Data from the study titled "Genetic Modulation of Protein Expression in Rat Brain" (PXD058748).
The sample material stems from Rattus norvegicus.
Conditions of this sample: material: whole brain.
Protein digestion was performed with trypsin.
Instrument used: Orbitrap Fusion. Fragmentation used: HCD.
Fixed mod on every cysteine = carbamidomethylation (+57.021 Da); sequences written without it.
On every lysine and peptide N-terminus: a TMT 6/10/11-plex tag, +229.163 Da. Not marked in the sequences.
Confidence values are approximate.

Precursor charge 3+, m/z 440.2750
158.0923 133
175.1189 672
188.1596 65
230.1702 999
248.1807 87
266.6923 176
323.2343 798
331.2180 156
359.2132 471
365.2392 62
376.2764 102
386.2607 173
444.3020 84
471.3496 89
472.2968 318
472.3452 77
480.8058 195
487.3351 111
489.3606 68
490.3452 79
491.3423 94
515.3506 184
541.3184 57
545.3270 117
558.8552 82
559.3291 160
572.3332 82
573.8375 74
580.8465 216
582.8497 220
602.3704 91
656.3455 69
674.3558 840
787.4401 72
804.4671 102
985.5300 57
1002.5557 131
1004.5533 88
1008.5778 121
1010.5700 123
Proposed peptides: {"ELSDLKR": 0.60, "EISDIKR": 0.35}
Leucine and isoleucine cannot be told apart here.
Neutral mass: 1317.803 Da
Peak assignments under the best match: 230.1702 is tag ion | 674.3558 is b(4) | 323.2343 is y(3)++ | 175.1189 is y(1) | 359.2132 is b(1) | 472.2968 is b(2) | 480.8058 is y(6)++ | 515.3506 is y(2)-NH3 | 266.6923 is y(2)++ | 559.3291 is b(3) | 331.2180 is a(1) | 158.0923 is y(1)-NH3 | 471.3496 is internal LK | 444.3020 is a(2) | 787.4401 is b(5) | 656.3455 is b(4)-H2O | 541.3184 is b(3)-H2O